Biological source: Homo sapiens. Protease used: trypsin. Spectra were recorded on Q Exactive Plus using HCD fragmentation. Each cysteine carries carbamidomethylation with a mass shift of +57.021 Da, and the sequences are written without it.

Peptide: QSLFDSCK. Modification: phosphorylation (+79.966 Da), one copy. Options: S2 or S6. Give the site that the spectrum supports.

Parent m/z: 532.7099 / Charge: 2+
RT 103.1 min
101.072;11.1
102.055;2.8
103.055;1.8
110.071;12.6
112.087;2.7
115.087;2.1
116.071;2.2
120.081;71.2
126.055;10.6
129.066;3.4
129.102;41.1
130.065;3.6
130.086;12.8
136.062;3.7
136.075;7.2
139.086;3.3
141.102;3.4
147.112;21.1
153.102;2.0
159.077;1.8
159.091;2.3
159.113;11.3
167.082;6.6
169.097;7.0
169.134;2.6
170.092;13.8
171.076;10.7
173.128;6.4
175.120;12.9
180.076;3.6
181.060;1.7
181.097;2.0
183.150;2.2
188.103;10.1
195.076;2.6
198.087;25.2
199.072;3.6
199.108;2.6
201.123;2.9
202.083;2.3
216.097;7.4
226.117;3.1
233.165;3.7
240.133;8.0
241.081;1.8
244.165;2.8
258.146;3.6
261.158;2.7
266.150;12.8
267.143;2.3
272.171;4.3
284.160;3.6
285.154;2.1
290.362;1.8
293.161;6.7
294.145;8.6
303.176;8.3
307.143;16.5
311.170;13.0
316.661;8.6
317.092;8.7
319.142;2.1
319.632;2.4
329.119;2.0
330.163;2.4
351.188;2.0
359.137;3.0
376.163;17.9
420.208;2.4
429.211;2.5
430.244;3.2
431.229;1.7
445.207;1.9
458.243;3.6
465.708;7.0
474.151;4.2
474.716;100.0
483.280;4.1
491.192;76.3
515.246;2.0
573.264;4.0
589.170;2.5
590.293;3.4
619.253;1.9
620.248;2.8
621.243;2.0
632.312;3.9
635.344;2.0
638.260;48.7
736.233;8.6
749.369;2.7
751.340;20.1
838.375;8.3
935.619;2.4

The signal assigned to b2 at 216.097, y4 at 589.170 and y5 at 736.233 is compatible with S6 and not with S2. It is on S6, making the peptide QSLFDS[Phospho]CK.

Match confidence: 99%
Labelled peaks:
m/z 101.072: a1
m/z 120.081: imm(F)
m/z 129.102: y1-H2O
m/z 130.086: y1-NH3
m/z 147.112: y1
m/z 173.128: internal SL-CO
m/z 188.103: a2
m/z 198.087: b2-H2O
m/z 199.072: b2-NH3
m/z 201.123: internal SL
m/z 216.097: b2
m/z 233.165: internal LF-CO
m/z 261.158: internal LF
m/z 307.143: y2
m/z 311.170: b3-H2O
m/z 319.632: y5-H3PO4 2+
m/z 376.163: y3-H3PO4
m/z 458.243: b4-H2O
m/z 491.192: y4-H3PO4
m/z 573.264: b5-H2O
m/z 589.170: y4
m/z 638.260: y5-H3PO4
m/z 736.233: y5
m/z 751.340: y6-H3PO4
m/z 838.375: y7-H3PO4